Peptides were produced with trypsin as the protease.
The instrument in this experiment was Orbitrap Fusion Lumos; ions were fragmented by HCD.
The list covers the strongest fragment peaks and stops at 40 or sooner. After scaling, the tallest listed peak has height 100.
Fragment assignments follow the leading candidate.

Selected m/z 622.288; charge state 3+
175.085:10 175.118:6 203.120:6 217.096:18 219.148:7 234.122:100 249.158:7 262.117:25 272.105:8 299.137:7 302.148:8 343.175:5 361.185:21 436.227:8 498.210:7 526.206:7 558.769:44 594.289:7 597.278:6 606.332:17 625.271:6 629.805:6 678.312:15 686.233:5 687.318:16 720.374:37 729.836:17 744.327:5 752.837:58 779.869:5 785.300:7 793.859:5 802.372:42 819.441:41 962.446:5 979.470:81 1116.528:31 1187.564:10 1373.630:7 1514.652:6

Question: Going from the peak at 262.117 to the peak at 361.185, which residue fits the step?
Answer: With a residue mass of 99.068, valine (V) matches the gap of 99.068.

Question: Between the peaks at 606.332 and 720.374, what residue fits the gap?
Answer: The interval measures 114.042 and matches asparagine (N), residue mass 114.043.

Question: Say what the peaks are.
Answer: 175.118 y1 | 234.122 a2 | 262.117 b2 | 343.175 b3-18 | 361.185 b3 | 436.227 y3 | 558.769 y9^2+ | 594.289 y10^2+ | 606.332 y5 | 629.805 y11^2+ | 678.312 y12-18^2+ | 687.318 y12^2+ | 720.374 y6 | 744.327 y13-17^2+ | 752.837 y13^2+ | 793.859 y14-17^2+ | 802.372 y14^2+ | 819.441 y7 | 962.446 y8-17 | 979.470 y8 | 1116.528 y9 | 1187.564 y10 | 1373.630 y12

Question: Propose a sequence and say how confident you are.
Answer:
* NFVMS[Formyl]AAHC[Carbamidomethyl]VNGLNFR (confidence 0.90)

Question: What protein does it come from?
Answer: Neutrophil elastase (Elane, Q3UP87), residues 62 to 77.

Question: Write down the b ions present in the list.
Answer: b2 and b3.

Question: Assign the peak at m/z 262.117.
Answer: What appears at m/z 262.117 is b2, namely the first 2 residues (NF), charge 1+.